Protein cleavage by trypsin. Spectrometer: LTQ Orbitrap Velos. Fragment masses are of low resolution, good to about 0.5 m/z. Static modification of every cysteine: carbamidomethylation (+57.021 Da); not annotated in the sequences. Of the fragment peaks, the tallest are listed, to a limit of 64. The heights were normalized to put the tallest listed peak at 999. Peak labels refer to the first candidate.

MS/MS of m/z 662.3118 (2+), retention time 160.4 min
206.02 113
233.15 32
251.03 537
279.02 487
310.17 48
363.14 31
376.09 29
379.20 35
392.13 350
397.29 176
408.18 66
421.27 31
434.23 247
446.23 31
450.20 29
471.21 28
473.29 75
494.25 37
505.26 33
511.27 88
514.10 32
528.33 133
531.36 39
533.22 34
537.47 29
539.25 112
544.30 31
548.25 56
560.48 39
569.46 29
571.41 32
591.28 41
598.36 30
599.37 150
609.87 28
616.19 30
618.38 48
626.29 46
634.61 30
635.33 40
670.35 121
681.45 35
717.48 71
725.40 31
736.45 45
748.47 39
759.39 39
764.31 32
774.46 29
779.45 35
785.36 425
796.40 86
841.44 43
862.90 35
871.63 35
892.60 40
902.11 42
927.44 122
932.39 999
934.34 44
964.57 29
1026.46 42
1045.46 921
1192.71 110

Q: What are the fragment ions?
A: y2 +YK = 310.17, y3 +S = 397.29, y4 +M = 528.33, y5 +A = 599.37, y6 +A = 670.35, y7 +D = 785.36, y8 +F = 932.39, y9 +I = 1045.46, y10 +F = 1192.71, b2 +MF = 279.02, b3 +I = 392.13, b4 +F = 539.25, b6 +DA = 725.40, b7 +A = 796.40, b8 +M = 927.44, y3-18 = 379.20, a2 = 251.03, a5 = 626.29, a4 or y4-17 = 511.27

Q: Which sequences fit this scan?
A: MFIFDAAMSYK
Reliability: firm